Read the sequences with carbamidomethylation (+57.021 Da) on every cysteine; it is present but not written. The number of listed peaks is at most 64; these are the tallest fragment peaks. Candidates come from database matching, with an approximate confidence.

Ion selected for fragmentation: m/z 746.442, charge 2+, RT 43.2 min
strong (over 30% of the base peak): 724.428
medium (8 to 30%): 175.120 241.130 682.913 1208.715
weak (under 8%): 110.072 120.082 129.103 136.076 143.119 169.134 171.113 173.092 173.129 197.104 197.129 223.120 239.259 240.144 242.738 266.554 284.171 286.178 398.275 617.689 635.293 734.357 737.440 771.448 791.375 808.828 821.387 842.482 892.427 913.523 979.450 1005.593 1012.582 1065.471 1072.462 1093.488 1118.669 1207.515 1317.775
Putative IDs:
- (+26.02)-TRPVVAAGAVGLAQR - 80%
Measured neutral mass: 1490.869 Da
Assignments: y1 (175.120); y8 (771.448); y9 (842.482); y10 (913.523); y11 (1012.582); y13 (1208.715); y14 2+ (682.913); b2 (284.171); b11 (1005.593); b12 (1118.669); b14 (1317.775); precursor-H2O 2+ (737.440)

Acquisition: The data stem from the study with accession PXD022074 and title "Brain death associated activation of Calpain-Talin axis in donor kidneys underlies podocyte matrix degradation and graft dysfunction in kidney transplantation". The biological source of the sample is Homo sapiens. Recorded for this sample: run type: fraction series; material: kidney cortex biopsy, pooled; fraction: gel slice 15. Proteolytic enzyme: trypsin. Acquisition instrument: Q Exactive HF.